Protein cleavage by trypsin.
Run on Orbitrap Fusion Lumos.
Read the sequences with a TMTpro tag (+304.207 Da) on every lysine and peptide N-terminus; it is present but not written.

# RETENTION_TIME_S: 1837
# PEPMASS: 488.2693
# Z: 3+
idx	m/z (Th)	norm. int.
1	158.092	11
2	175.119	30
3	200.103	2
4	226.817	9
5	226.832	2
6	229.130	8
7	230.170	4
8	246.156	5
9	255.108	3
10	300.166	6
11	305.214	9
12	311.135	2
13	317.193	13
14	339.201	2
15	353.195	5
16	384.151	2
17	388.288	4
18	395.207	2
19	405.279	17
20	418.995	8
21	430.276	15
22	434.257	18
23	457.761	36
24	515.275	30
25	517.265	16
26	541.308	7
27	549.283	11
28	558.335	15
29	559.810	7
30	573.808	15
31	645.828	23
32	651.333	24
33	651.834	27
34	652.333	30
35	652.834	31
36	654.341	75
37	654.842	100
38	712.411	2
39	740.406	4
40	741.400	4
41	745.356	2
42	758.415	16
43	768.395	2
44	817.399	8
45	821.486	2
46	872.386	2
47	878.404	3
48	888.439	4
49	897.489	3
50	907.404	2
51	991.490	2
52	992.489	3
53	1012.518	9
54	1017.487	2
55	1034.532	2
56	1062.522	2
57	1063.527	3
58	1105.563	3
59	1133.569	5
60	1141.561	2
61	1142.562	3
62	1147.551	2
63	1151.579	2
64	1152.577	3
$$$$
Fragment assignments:
* 175.119 = y1 +R
* 246.156 = y2 +A
* 317.193 = y3 +A
* 430.276 = y4 +L
* 558.335 = y5 +Q
* 758.415 = y7 +EA
* 457.761 = y8²⁺ +R
* 515.275 = y9²⁺ +D
* 434.257 = b1 +E
* 549.283 = b2 +D
* 353.195 = b3²⁺ +R
* 517.265 = b6²⁺ +EAQ
* 573.808 = b7²⁺ +L
* 158.092 = y1-NH3
* 229.130 = y2-NH3
* 300.166 = y3-NH3
* 541.308 = y5-NH3
* 740.406 = y7-H2O
* 897.489 = y8-NH3
* 1012.518 = y9-NH3
* 817.399 = b4-NH3
* 888.439 = b5-NH3
* 200.103 = int AQ
* 305.214 = intact tag
Proposed peptide: EDREAQLAAR (99%)
PTMs: only the fixed ones | Bonds covered: 8 of 9 | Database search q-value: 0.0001 | Neutral mass: 1461.786 Da